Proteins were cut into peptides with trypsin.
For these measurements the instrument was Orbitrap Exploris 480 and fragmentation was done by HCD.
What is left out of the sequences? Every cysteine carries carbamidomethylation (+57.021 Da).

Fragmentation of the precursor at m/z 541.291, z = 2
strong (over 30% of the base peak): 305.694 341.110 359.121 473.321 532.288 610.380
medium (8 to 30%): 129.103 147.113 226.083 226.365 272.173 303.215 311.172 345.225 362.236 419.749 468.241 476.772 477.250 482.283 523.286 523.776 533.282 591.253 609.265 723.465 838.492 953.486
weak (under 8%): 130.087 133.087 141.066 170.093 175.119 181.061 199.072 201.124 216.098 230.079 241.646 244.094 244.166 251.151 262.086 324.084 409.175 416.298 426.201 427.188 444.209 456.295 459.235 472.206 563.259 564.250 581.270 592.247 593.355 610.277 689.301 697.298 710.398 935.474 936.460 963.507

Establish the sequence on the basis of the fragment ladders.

Precursor at m/z 541.291 and 2+, hence neutral mass 1080.567 Da.

y series, C-terminal residue first, counted from water plus a proton (19.018):
y1 147.113: +128.095 = K
y2 303.215: +156.102 = R
y3 416.298: +113.083 = L/I
y4 473.321: +57.023 = G
y5 610.380: +137.059 = H
y6 723.465: +113.085 = L/I
y7 838.492: +115.027 = D
The whole peptide (MH+) lies 243.08 above the last y ion, matching possibly D + Q, or E + N, or G + W

b ions: N-terminus first, starting mass one proton (1.007):
b2 244.094: +243.087 = possibly D + Q, or E + N, or G + W
b3 359.121: +115.027 = D
b4 472.206: +113.085 = L/I
b5 609.265: +137.059 = H
b? 935.474: +326.209 = an unread stretch
Between the last b ion and the whole peptide (MH+ - H2O): 128.09 = K

Partial sequence: {243.087}DLHGLRK. L is written for L/I.

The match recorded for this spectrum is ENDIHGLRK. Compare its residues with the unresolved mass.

243.087 = EN (calculated 243.086)
Whole peptide: calculated 1080.568 Da, measured 1080.567.

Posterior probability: 99%
Assignments:
129.103  y1-H2O
130.087  y1-NH3
147.113  y1
216.098  a2
226.083  b2-H2O
230.079  internal ND
244.094  b2
251.151  internal IH
303.215  y2
305.694  y5^2
341.110  b3-H2O
359.121  b3
362.236  y6^2
416.298  y3
419.749  y7^2
444.209  a4
456.295  y4-NH3
459.235  b8-H2O^2
468.241  b8^2
472.206  b4
473.321  y4
476.772  y8^2
532.288  precursor-H2O^2
581.270  a5
591.253  b5-H2O
593.355  y5-NH3
609.265  b5
610.380  y5
723.465  y6
838.492  y7
935.474  b8